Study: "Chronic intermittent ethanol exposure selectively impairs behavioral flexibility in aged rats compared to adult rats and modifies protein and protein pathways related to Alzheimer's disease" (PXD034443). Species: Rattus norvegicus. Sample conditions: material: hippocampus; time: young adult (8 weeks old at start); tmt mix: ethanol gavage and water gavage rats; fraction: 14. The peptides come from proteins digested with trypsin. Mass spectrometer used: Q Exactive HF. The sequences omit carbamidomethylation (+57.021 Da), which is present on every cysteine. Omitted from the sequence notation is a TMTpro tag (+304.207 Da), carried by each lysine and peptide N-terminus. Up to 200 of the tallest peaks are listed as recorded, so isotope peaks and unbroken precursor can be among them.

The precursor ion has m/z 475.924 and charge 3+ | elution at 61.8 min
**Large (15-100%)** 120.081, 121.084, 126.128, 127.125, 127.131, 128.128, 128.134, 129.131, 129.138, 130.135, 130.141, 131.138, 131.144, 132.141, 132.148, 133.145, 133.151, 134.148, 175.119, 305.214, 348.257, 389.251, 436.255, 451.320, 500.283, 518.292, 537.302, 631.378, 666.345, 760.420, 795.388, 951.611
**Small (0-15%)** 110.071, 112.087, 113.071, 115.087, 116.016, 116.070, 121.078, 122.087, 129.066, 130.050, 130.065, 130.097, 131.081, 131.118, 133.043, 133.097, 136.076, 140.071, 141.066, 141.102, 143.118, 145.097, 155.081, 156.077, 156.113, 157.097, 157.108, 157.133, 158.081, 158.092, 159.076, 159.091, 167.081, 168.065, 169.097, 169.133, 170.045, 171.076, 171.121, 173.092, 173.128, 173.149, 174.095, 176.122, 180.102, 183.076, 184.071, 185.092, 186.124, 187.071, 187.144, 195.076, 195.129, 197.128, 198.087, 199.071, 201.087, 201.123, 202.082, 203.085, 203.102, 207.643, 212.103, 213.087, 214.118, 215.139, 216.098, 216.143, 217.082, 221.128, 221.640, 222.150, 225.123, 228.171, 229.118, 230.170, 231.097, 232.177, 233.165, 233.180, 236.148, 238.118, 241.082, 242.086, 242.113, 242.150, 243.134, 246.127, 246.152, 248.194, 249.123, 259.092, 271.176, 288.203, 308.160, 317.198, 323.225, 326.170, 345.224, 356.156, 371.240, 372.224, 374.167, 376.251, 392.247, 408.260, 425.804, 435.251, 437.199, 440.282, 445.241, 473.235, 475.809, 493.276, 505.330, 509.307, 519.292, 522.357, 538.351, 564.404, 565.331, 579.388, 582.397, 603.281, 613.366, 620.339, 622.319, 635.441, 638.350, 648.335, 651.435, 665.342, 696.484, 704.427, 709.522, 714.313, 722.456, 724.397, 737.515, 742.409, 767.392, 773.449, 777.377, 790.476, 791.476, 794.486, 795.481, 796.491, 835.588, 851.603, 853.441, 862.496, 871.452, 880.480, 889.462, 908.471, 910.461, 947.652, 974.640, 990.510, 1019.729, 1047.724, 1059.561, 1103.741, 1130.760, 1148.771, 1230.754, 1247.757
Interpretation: MTEELETLR, 99%
Chemical formula: C54[13C]7H105N13[15N]2O21S
Bond coverage: 8 of 8
Source protein: Serine/threonine-protein kinase MRCK beta (Cdc42bpb, Q7TT49)
Location: 842-850
Measured neutral mass: 1424.750 Da
Order taken from the database: none
Fragment annotation:
112.087  immonium R-17
126.128  tag reporter
127.125  tag reporter
127.131  tag reporter
128.128  tag reporter
128.134  tag reporter
129.131  tag reporter
129.138  tag reporter
130.135  tag reporter
130.141  tag reporter
131.138  tag reporter
131.144  tag reporter
132.141  tag reporter
132.148  tag reporter
133.145  tag reporter
133.151  tag reporter
134.148  tag reporter
157.108  y1-18
158.092  y1-17
175.119  y1
176.122  y1 M+1
186.124  y3-18^2
187.144  int TL-28
195.129  y3^2
197.128  int TL-18
203.102  int TE-28
213.087  int TE-18
215.139  int TL
216.143  int TL M+1
225.123  int EL-18
231.097  int TE
241.082  int EE-18
242.086  int EE-18 M+1
243.134  int EL
259.092  int EE
271.176  y2-17
288.203  y2
305.214  cleaved tag
371.240  y3-18
372.224  y3-17
389.251  y3
408.260  a1
436.255  b1
500.283  y4-18
509.307  a2
518.292  y4
519.292  y4 M+1
537.302  b2
613.366  y5-18
631.378  y5
638.350  a3
648.335  b3-18
666.345  b3
742.409  y6-18
760.420  y6
767.392  a4
777.377  b4-18
795.388  b4
871.452  y7-18
880.480  a5
889.462  y7
908.471  b5
990.510  y8